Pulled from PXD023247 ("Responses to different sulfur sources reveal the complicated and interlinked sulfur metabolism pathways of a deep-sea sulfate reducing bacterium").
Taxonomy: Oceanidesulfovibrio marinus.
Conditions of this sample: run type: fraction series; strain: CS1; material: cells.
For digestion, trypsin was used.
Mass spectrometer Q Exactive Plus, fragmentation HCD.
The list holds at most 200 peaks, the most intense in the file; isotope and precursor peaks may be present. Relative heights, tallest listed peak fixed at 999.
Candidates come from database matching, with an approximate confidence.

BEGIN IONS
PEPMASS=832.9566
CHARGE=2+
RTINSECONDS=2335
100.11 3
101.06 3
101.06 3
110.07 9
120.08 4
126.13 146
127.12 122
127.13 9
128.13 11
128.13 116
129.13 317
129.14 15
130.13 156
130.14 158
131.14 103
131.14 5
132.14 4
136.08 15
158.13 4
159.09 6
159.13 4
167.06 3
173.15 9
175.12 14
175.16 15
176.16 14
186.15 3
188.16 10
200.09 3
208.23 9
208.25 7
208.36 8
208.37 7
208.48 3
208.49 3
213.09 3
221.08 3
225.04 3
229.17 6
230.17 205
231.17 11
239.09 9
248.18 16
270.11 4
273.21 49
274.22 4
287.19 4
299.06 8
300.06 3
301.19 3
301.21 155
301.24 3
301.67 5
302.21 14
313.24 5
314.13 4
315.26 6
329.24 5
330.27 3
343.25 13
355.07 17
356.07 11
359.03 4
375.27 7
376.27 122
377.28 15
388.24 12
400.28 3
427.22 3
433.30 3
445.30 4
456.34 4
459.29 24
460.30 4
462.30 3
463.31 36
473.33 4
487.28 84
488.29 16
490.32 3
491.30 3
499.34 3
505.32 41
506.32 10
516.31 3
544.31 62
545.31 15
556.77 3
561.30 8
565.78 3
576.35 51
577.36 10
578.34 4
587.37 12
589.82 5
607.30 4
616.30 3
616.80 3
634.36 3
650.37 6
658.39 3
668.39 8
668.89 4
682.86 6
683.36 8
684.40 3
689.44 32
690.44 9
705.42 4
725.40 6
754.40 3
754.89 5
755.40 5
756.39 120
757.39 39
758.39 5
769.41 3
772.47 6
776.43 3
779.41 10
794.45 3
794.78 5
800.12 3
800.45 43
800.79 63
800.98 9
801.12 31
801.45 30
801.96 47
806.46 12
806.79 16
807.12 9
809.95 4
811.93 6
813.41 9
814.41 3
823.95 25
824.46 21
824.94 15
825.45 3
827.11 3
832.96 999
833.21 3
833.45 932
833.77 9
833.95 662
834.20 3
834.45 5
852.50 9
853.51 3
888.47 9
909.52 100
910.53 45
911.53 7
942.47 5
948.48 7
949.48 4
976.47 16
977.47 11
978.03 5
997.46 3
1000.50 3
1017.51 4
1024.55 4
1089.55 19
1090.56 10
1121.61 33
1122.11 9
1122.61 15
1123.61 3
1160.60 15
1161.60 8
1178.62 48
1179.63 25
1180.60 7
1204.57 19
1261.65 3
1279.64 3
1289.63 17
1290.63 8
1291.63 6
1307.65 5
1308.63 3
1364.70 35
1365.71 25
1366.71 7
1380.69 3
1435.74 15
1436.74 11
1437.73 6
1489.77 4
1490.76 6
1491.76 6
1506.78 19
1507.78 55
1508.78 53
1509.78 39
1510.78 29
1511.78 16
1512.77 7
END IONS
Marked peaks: 376.27 -> y1, 505.32 -> y2, 576.35 -> y3, 689.44 -> y4, 852.50 -> y5, 909.52 -> y6, 1024.55 -> y7, 1121.61 -> y8, 561.30 -> y8++, 1178.62 -> y9, 589.82 -> y9++, 1364.70 -> y10, 682.86 -> y10++, 301.21 -> b1, 487.28 -> b2, 544.31 -> b3, 756.39 -> b5, 813.41 -> b6, 976.47 -> b7, 1089.55 -> b8, 1160.60 -> b9, 1289.63 -> b10, 273.21 -> a1, 459.29 -> a2, 516.31 -> a3, 948.48 -> a7, 1261.65 -> a10, 823.95 -> precursor-H2O++, 832.96 -> precursor++, 213.09 -> internal PD, 270.11 -> internal GPD, 136.08 -> imm(Y), 159.09 -> imm(W), 230.17 -> cleaved tag, 126.13 -> reporter, 127.12 -> reporter, 127.13 -> reporter, 128.13 -> reporter, 128.13 -> reporter, 129.13 -> reporter, 129.14 -> reporter, 130.13 -> reporter, 130.14 -> reporter, 131.14 -> reporter, 131.14 -> reporter, 132.14 -> reporter isotope, 231.17 -> cleaved tag isotope, 274.22 -> a1 isotope, 302.21 -> b1 isotope, 377.28 -> y1 isotope, 460.30 -> a2 isotope, 488.29 -> b2 isotope, 506.32 -> y2 isotope, 545.31 -> b3 isotope, 577.36 -> y3 isotope, 683.36 -> y10++ isotope, 690.44 -> y4 isotope, 757.39 -> b5 isotope, 758.39 -> b5 2nd isotope, 814.41 -> b6 isotope, 824.46 -> precursor-H2O++ isotope, 833.45 -> precursor++ isotope, 833.95 -> precursor++ 2nd isotope, 834.45 -> precursor++ 3rd isotope, 853.51 -> y5 isotope, 910.53 -> y6 isotope, 911.53 -> y6 2nd isotope, 949.48 -> a7 isotope, 977.47 -> b7 isotope, 1090.56 -> b8 isotope, 1122.61 -> y8 isotope, 1123.61 -> y8 2nd isotope, 1161.60 -> b9 isotope, 1179.63 -> y9 isotope, 1290.63 -> b10 isotope, 1291.63 -> b10 2nd isotope, 1365.71 -> y10 isotope, 1366.71 -> y10 2nd isotope
Rank 1: [+229.1629]-AWGPDGYLAEK[+229.1629] (0.99)
PTMs: a TMT 6/10/11-plex tag on the N-terminus and a TMT 6/10/11-plex tag on K11; Formula: C72[13C]8H119N15[15N]2O21; Share of listed intensity explained: 83%; Cleavages seen: 10 of 10; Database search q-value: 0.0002; Taxon: Oceanidesulfovibrio marinus; Precursor neutral mass: 1663.899 Da; Order taken from the database: none
Looks chimeric with: [+229.1629]-GTVYEYFDSK[+229.1629] (2+, m/z 833.94): 388.24 -> b2, 463.31 -> y2, 578.34 -> y3, 650.37 -> b4, 725.40 -> y4, 779.41 -> b5, 888.47 -> y5, 942.47 -> b6, 1017.51 -> y6, 1204.57 -> b8, 1279.64 -> y8, 1380.69 -> y9